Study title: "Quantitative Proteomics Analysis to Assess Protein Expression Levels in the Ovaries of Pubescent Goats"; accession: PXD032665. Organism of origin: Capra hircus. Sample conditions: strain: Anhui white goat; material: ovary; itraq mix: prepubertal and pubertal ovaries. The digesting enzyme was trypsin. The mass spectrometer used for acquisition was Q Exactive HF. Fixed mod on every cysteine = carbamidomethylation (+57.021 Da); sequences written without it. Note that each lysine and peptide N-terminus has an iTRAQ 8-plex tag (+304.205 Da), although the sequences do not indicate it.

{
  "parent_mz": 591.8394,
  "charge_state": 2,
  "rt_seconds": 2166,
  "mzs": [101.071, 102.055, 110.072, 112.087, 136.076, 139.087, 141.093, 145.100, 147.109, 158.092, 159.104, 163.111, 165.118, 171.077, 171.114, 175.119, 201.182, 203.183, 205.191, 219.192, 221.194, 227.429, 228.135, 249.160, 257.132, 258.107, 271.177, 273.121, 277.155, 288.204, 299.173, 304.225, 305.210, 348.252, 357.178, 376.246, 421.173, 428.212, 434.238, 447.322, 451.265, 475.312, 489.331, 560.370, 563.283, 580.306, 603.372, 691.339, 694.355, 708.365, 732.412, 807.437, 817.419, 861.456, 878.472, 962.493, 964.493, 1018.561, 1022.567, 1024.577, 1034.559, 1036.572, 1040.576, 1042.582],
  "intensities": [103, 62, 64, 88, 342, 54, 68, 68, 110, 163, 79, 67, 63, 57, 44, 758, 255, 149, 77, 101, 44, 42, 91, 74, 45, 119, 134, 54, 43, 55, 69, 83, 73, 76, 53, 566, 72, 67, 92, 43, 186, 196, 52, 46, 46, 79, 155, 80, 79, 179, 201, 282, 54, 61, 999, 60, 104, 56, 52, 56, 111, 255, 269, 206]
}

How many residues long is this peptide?
Residue count: 7.

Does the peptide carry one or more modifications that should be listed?
None.

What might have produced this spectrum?
AVQEYLR, 99%

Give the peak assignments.
imm(Q) (101.071); imm(E) (102.055); imm(R-17) (112.087); imm(Y) (136.076); y1-17 (158.092); y1 (175.119); int. VQ (228.135); int. YL-28 (249.160); int. QE (258.107); y2-17 (271.177); int. YL (277.155); y2 (288.204); intact tag (305.210); a1 (348.252); int. VQE (357.178); b1 (376.246); int. QEY (421.173); y3-17 (434.238); a2 (447.322); y3 (451.265); b2 (475.312); y4-17 (563.283); y4 (580.306); b3 (603.372); y5-17 (691.339); y5 (708.365); b4 (732.412); y6 (807.437); b5-17 (878.472)

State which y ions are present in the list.
y1, y2, y3, y4, y5 and y6.

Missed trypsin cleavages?
It has none.